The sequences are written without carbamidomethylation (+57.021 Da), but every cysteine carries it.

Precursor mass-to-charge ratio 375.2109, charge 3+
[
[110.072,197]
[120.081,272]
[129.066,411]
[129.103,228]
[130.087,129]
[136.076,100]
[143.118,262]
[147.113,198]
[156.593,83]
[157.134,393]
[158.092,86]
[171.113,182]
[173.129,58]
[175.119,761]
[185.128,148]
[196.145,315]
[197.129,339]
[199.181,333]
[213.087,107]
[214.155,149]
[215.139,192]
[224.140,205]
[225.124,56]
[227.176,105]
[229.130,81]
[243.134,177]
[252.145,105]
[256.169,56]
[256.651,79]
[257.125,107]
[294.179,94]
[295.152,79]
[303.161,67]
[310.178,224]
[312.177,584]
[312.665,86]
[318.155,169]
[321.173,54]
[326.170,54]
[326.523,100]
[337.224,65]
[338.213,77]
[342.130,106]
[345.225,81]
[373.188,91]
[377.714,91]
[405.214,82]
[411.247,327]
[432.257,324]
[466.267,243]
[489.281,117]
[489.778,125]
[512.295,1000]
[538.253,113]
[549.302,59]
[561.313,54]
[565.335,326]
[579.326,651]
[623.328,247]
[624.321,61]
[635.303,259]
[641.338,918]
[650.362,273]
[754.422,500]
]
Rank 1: GAQLLETVHR
Chance of being right: 0.99
PTMs: none | Error: -3.3 ppm | Intensity explained: 51% | Cleavages seen: 8 of 9 | Protein match: Histone acetyltransferase type B catalytic subunit (HAT1, O14929) | Taxon: Homo sapiens | Observed mass: 1122.611 Da
Annotated peaks:
imm(H) 110.072
b2 129.066
y2²⁺ 156.593
y1-NH3 158.092
y1 175.119
LL-CO internal 199.181
LE-CO internal 215.139
LE-H2O internal 225.124
LL internal 227.176
a3 229.130
LE internal 243.134
y4²⁺ 256.651
b3 257.125
y2-NH3 295.152
y2 312.177
y5²⁺ 321.173
y6²⁺ 377.714
y3 411.247
b5-NH3 466.267
y8-H2O²⁺ 489.281
y8-H2O²⁺ 13C 489.778
y4 512.295
y5-H2O 623.328
y5 641.338
y6 754.422

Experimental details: Source species: Homo sapiens. Dissociation method: HCD.